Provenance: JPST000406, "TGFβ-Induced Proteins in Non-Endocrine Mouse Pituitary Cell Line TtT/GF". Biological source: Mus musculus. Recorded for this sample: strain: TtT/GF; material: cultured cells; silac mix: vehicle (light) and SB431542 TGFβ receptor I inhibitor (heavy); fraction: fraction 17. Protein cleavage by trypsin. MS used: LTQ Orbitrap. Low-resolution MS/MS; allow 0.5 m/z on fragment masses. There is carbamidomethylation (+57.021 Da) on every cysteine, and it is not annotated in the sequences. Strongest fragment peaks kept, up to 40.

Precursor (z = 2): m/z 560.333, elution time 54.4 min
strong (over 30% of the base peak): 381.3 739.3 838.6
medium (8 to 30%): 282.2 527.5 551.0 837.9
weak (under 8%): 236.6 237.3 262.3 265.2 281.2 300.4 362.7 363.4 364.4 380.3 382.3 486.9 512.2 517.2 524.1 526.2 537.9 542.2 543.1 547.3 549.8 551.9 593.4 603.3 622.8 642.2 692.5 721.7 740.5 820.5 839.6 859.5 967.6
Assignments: y4+ at 527.5, y6+ +PD at 739.3, y7+ +V at 838.6, y8++ +K(+6.02) at 486.9, b2+ +FK(+6.02) at 282.2, b3+ +V at 381.3, b5+ +PD at 593.4, b8+ +VQF at 967.6, b3-H2O+ at 363.4, precursor-H2O++ at 551.0, b3+ iso1 at 382.3, y7+ iso1 at 839.6
Best match: FK(+6.02)VPDVQFK(+6.02) (confident)
Modifications: a heavy SILAC label on K2 and a heavy SILAC label on K9 | Protein match: AHNAK nucleoprotein (Ahnak, E9Q616) | Residues: 4285-4293 | Taxon: Mus musculus | Precursor neutral mass: 1118.651 Da